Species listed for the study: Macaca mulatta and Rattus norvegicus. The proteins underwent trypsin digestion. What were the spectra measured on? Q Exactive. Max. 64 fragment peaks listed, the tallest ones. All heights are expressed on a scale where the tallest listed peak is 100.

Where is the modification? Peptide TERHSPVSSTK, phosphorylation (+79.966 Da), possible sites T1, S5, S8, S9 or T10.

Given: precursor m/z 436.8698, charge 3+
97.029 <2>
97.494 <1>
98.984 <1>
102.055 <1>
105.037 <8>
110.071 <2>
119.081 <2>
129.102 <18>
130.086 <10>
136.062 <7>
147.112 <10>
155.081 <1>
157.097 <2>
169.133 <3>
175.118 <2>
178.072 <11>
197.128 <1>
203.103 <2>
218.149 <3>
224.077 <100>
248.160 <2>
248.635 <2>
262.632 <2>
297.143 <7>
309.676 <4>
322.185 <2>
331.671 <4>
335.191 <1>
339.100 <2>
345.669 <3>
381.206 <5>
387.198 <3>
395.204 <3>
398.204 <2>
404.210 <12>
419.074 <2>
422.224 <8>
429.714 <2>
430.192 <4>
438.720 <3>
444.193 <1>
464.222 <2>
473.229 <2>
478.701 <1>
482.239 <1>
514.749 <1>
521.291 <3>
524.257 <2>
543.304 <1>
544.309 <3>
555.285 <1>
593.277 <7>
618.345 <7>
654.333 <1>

There is a fit between y6^2 at 309.676, y4 at 422.224 and y6 at 618.345 and S5, and none between y6^2 at 309.676, y4 at 422.224 and y6 at 618.345 and S8. Putting the modification on S5 matches b4^2 at 262.632, b3 at 387.198 and b4 at 524.257; putting it on T1 does not. Modification at S5 explains y6^2 at 309.676, y4 at 422.224 and y6 at 618.345; modification at S9 does not. The location is S5: TERHS(ph)PVSSTK.

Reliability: confident
Matched peaks: 102.055 is imm. E, 110.071 is imm. H, 129.102 is y1-H2O, 130.086 is y1-NH3, 147.112 is y1, 203.103 is a2, 248.160 is y2, 262.632 is b4^2, 297.143 is b5-H3PO4^2, 309.676 is y6^2, 335.191 is y3, 345.669 is b6-H3PO4^2, 387.198 is b3, 395.204 is b7-H3PO4^2, 404.210 is precursor-H3PO4^3, 422.224 is y4, 438.720 is b8-H3PO4^2, 444.193 is b7^2, 478.701 is b8-H2O^2, 482.239 is b9-H3PO4^2, 521.291 is y5, 524.257 is b4, 555.285 is y10-H3PO4^2, 593.277 is b5-H3PO4, 618.345 is y6